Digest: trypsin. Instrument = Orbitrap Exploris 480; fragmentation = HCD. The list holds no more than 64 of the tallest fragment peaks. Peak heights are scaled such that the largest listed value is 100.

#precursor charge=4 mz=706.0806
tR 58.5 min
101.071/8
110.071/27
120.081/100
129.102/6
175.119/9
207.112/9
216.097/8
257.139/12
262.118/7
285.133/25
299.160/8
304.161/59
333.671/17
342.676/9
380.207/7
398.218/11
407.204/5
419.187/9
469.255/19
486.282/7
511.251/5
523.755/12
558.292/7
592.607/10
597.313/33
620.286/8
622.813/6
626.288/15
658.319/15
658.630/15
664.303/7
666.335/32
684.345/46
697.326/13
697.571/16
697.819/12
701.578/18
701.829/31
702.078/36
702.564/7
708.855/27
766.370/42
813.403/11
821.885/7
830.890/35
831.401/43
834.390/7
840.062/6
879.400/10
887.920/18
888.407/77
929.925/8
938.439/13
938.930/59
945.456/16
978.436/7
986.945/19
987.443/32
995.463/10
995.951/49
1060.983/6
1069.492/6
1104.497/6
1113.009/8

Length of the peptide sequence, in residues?
Length: 24 residues.

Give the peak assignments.
imm. Q = 101.071; imm. H = 110.071; imm. F = 120.081; y1 = 175.119; int. QS = 216.097; a2 = 257.139; int. FN = 262.118; b2 = 285.133; b5++ = 299.160; y2 = 304.161; b6-H2O++ = 333.671; b6++ = 342.676; b3-H2O = 380.207; b3 = 398.218; b7-H2O++ = 407.204; y3 = 419.187; b4 = 469.255; y13+++ = 511.251; b9++ = 523.755; y9++ = 558.292; y15+++ = 592.607; b5 = 597.313; y10++ = 622.813; y16+++ = 626.288; y17+++ = 664.303; b6-H2O = 666.335; b6 = 684.345; p-H2O++++ = 701.578; p-NH3++++ = 701.829; p-NH3++++ iso1 = 702.078; y12++ = 708.855; y13++ = 766.370; b7-H2O = 813.403; y14-H2O++ = 821.885; y14++ = 830.890; y15-H2O++ = 879.400; y15++ = 888.407; y16-H2O++ = 929.925; y16++ = 938.930; b8 = 945.456; y17-H2O++ = 986.945; y17-NH3++ = 987.443; y17++ = 995.951; y18++ = 1069.492; y19++ = 1113.009

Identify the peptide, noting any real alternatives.
  HFLAQSFNTN(deam)EDTAEKLRSPDDER, 0.98

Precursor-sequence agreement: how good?
The m/z calculates to 706.0810, so the error is -0.6 ppm.

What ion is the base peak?
mz=120.081; ion=imm. F; description=the immonium ion of phenylalanine

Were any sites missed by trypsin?
2 altogether: after K16 and R18.

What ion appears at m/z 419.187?
That's y3 at m/z 419.187, in other words the last 3 residues (DER), charge 1+.